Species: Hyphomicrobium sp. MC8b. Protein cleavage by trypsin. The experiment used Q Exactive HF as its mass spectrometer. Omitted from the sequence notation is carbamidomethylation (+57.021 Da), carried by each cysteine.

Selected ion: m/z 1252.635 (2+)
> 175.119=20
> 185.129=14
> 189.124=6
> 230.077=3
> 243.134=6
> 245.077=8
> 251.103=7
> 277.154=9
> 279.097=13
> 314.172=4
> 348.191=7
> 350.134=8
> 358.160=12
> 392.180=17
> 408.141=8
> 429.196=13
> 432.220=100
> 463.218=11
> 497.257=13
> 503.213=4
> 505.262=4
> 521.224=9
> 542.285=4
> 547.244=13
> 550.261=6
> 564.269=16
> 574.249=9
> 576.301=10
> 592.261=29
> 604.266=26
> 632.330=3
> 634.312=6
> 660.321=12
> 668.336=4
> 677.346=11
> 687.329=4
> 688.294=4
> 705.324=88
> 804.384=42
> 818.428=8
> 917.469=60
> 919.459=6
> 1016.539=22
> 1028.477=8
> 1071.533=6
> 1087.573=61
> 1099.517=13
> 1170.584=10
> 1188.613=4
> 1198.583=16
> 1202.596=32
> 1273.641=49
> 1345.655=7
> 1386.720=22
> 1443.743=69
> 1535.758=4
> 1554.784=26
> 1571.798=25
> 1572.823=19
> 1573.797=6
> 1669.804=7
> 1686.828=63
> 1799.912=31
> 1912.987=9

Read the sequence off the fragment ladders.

The uncharged mass of the precursor at m/z 1252.635 (2+) is 2503.255 Da.

Start at 19.018 (water plus a proton) and follow the y series from the C-terminus:
y1 175.119: +156.101 = R
y? 432.220: +257.101 = possibly A + W, or C(+57.02) + P, or E + Q
y? 547.244: +115.024 = D
y? 604.266: +57.022 = G
y? 705.324: +101.058 = T
y? 804.384: +99.060 = V
y? 917.469: +113.085 = L/I
y? 1016.539: +99.070 = V
y? 1087.573: +71.034 = A
y? 1202.596: +115.023 = D
y? 1273.641: +71.045 = A
y? 1386.720: +113.079 = L/I
y? 1443.743: +57.023 = G
y? 1571.798: +128.055 = Q
y? 1686.828: +115.030 = D
y? 1912.987: +226.159 = a gap consistent with L/I + L/I
Spacing between the final y ion and MH+: 591.28 = a gap, not read here

The b-ion series, read from the N-terminus, with a start of 1.007 (one proton):
b2 185.129: +184.122 = possibly A + L/I
b3 314.172: +129.043 = E
b4 429.196: +115.024 = D
b5 592.261: +163.065 = Y
b7 818.428: +226.167 = a gap consistent with L/I + L/I

Combined: <184.122>EDY<226.167>DQGLADAVLVTGD<257.101>R. These steps give only the mass of each gap. Leu and Ile weigh the same, so both are written L.

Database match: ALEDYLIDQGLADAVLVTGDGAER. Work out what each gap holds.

184.122 Da is AL, whose residues add up to 184.121.
226.167 Da is LI, whose residues add up to 226.168.
257.101 Da is GAE, whose residues add up to 257.101.
Its calculated mass is 2503.244 Da, and the precursor gives 2503.255.

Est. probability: 0.99
Fragment ions: 175.119 y1, 432.220 y4, 547.244 y5, 604.266 y6, 705.324 y7, 804.384 y8, 917.469 y9, 1016.539 y10, 1087.573 y11, 1202.596 y12, 1273.641 y13, 1386.720 y14, 1443.743 y15, 1571.798 y16, 1686.828 y17, 1912.987 y19, 185.129 b2, 314.172 b3, 429.196 b4, 592.261 b5, 818.428 b7, 688.294 y7-NH3, 1554.784 y16-NH3, 1669.804 y17-NH3, 574.249 b5-H2O, 687.329 b6-H2O, 564.269 a5, 230.077 int GDG, 243.134 int LE, 245.077 int ED, 251.103 int DY-CO, 277.154 int YL, 279.097 int DY, 358.160 int LED, 392.180 int DYL, 408.141 int EDY, 505.262 int DYLI, 521.224 int LEDY